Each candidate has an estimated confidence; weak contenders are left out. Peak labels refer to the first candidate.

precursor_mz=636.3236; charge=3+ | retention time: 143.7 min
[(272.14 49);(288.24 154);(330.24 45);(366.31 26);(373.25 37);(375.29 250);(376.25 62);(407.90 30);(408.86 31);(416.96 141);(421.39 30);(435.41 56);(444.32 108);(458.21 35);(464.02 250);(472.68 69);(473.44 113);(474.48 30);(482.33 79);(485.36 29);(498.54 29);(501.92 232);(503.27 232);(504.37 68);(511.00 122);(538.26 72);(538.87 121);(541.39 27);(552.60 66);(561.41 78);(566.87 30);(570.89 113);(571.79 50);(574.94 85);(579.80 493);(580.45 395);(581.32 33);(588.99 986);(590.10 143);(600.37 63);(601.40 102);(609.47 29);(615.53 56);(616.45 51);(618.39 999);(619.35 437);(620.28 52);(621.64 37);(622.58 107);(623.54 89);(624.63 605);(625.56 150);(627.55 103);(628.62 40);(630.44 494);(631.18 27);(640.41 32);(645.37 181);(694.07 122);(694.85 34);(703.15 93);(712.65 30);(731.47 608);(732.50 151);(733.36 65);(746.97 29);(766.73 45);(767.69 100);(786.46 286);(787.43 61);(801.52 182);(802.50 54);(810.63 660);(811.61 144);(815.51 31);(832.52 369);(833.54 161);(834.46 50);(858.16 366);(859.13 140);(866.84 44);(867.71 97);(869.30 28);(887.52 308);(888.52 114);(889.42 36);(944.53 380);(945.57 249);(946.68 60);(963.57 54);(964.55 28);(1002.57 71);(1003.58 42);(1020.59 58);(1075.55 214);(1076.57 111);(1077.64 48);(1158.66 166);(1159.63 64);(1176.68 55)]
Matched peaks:
618.39,y5
588.99,b8(2+)
810.63,b12(2+)
731.47,y6
630.44,parent-H2O(3+)
579.80,b8-H2O(2+)
619.35,y5 isotope
944.53,b6
832.52,y7
858.16,b13-H2O(2+)
887.52,b5
786.46,b4
375.29,y3
945.57,b6 isotope
501.92,y9-H2O(2+)
503.27,y4
1075.55,b7
801.52,b12-H2O(2+)
645.37,b9(2+)
833.54,y7 isotope
288.24,y2
732.50,y6 isotope
416.96,y7(2+)
511.00,y9(2+)
694.07,b10-H2O(2+)
888.52,b5 isotope
1076.57,b7 isotope
444.32,b5(2+)
601.40,y5-NH3
703.15,b10(2+)
482.33,y8(2+)
561.41,y10(2+)
1002.57,y9-H2O
504.37,y4 isotope
600.37,y5-H2O
376.25,y3 isotope
787.43,b4 isotope
1020.59,y9
1176.68,b8
963.57,y8
485.36,y4-H2O
964.55,y8 isotope
Interpretation: (tmt)-FFDFTGMTLDQSLR - firm, 99%
Elemental formula: C84[13C]4H132N19[15N]O25S | Precursor mass error: -0.4 ppm | Intensity explained: 68% | Cleavages seen: 9 of 13 | Protein: PH and SEC7 domain-containing protein 3 (PSD3, Q9NYI0) | Protein's organism: Homo sapiens

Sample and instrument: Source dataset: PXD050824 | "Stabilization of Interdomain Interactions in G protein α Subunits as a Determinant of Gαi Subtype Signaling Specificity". The sample was prepared from Homo sapiens. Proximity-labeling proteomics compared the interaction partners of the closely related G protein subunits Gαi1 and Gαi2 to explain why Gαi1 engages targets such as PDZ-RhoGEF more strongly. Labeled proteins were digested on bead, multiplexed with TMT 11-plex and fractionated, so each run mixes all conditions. Cleaved with trypsin. The measurements used Orbitrap Fusion as the mass spectrometer and CID for fragmentation. Expect fragment mass errors of up to 0.5 m/z.